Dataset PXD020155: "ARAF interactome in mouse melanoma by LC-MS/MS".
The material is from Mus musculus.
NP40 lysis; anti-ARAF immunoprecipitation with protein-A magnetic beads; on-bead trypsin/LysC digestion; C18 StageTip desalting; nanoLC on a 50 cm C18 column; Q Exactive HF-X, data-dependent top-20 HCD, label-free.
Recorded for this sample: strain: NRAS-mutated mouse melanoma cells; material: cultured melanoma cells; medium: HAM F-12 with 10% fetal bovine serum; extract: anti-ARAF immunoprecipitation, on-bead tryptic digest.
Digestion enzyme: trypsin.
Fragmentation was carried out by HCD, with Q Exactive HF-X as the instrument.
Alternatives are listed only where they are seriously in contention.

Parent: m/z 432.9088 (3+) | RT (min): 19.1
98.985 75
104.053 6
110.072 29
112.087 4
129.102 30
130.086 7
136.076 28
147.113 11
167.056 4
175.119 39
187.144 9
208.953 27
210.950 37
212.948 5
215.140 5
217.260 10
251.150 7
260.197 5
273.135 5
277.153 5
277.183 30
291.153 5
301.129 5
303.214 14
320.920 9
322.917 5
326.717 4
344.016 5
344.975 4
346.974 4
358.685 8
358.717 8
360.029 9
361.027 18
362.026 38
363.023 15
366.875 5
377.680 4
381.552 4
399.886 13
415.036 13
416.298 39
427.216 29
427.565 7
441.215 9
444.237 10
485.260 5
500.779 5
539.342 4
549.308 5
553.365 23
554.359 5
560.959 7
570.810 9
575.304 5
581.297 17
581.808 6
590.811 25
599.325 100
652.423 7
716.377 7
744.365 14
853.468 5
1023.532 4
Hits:
- VGMRHYHLKR | secure, 99%
Modified residues: none
Chemical formula: C57H93N21O12S
Theoretical neutral mass: 1295.7033 Da
Mass error: +1.0 ppm
Matched intensity: 55%
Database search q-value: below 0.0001
Protein match: Large ribosomal subunit protein uL15 (Rpl27a, P14115)
Residues: 56-65
Taxon: Mus musculus
Measured neutral mass: 1295.705 Da
Peak assignments: 599.325 (y9^2+) | 416.298 (y3) | 175.119 (y1) | 129.102 (a2) | 277.183 (y4^2+) | 427.216 (b4-NH3) | 110.072 (H immonium) | 136.076 (Y immonium) | 590.811 (y9-NH3^2+) | 553.365 (y4) | 581.297 (b5) | 744.365 (b6) | 303.214 (y2) | 399.886 (y9^3+) | 444.237 (b4) | 441.215 (b7^2+) | 570.810 (y8^2+) | 358.717 (y5^2+) | 251.150 (HL internal) | 104.053 (M immonium) | 291.153 (b5^2+) | 301.129 (HY internal) | 853.468 (y6) | 273.135 (HY-CO internal) | 112.087 (R-NH3 immonium)